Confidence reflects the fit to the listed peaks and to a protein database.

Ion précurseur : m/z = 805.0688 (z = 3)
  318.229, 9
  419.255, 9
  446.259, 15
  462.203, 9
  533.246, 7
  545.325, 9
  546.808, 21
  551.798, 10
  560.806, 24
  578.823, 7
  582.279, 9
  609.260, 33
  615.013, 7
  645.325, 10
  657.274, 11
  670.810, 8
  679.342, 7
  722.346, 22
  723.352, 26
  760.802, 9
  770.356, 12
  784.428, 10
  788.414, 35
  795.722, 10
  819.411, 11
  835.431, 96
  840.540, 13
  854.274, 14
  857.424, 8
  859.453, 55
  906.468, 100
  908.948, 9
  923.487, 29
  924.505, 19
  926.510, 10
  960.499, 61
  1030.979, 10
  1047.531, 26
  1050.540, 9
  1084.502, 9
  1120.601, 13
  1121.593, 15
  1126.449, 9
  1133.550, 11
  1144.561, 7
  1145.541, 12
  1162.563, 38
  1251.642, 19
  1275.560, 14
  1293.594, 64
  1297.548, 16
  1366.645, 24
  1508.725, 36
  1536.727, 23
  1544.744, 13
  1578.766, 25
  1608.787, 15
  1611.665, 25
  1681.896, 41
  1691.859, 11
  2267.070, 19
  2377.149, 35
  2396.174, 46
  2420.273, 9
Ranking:
* DHENIIIAK[hydroxyisobutyryl]MDSTANEVEAVK - 90%
Mods: hydroxyisobutyrylation on K9
Molecular formula: C102H169N27O38S
Precursor error: +0.1 ppm
Cleavages seen: 14 of 20
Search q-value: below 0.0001
Protein match: Protein disulfide-isomerase (P4hb, P09103)
Position in protein: 418-438
Observed mass: 2412.185 Da
Stretches of unproven order: D1-I5, N15-E16, E18-A19
Assignments:
mz,ion
446.259,y4
545.325,y5
551.798,b9-H2O(2+)
560.806,b9(2+)
609.260,b5
722.346,b6
788.414,y7
835.431,b7
859.453,y8
906.468,b8
960.499,y9
1047.531,y10
1084.502,b19(2+)
1120.601,b9
1144.561,y11-H2O
1145.541,y11-NH3
1162.563,y11
1251.642,b10
1293.594,y12
1366.645,b11
1536.727,b13-H2O
1578.766,y14
1691.859,y15
2267.070,b20

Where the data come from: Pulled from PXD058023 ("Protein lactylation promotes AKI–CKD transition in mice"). Origin (species): Mus musculus. Sample conditions: material: kidney. Digestion of the proteins employed trypsin. Source instrument: timsTOF Pro. Processing: isotope clusters collapsed and converted to charge 1; other peaks left as measured.